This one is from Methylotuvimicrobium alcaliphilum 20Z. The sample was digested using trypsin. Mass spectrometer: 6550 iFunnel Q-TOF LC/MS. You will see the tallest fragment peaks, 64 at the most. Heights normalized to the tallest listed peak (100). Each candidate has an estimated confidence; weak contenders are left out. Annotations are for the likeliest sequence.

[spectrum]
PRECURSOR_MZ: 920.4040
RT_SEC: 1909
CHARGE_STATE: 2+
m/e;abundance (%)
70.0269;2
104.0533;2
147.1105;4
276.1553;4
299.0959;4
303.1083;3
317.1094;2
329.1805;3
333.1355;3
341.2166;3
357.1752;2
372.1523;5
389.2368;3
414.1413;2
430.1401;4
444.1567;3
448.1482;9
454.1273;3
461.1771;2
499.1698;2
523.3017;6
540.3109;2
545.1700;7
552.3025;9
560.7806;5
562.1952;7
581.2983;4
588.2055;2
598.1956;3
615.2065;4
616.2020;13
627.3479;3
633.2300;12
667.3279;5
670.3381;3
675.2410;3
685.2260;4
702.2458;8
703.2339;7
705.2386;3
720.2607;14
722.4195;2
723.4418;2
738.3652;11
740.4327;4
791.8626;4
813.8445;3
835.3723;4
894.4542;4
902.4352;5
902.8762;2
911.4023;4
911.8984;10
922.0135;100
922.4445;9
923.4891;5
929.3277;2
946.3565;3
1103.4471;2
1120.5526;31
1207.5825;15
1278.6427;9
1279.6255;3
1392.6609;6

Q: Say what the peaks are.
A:
| m/z | ion |
|---|---|
| 147.11 | y1 +K |
| 276.16 | y2 +E |
| 389.24 | y3 +L |
| 552.30 | y4 +Y |
| 667.33 | y5 +D |
| 738.37 | y6 +A |
| 894.45 | y8 +GV |
| 1120.55 | y10 +PE |
| 560.78 | y10(2+) |
| 1207.58 | y11 +S |
| 1392.66 | y13 +NA |
| 317.11 | b4 |
| 448.15 | b5 +M |
| 562.20 | b6 +N |
| 633.23 | b7 +A |
| 720.26 | b8 +S |
| 946.36 | b10 +PE |
| 299.10 | b4-H2O |
| 430.14 | b5-H2O |
| 545.17 | b6-NH3 |
| 616.20 | b7-NH3 |
| 702.25 | b8-H2O |
| 703.23 | b8-NH3 |
| 929.33 | b10-NH3 |
| 911.40 | precursor-H2O(2+) |
| 911.90 | precursor-NH3(2+) |
| 357.18 | internal EGVA |
| 104.05 | imm. M |

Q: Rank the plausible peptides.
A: GDSGMNASPEGVADYLEK [very high]

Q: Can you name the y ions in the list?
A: y1, y2, y3, y4, y5, y6, y8, y10, y11 and y13.

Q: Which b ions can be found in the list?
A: b4, b5, b6, b7, b8 and b10.

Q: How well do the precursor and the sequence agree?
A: Computed m/z 920.4069, giving -3.2 ppm error.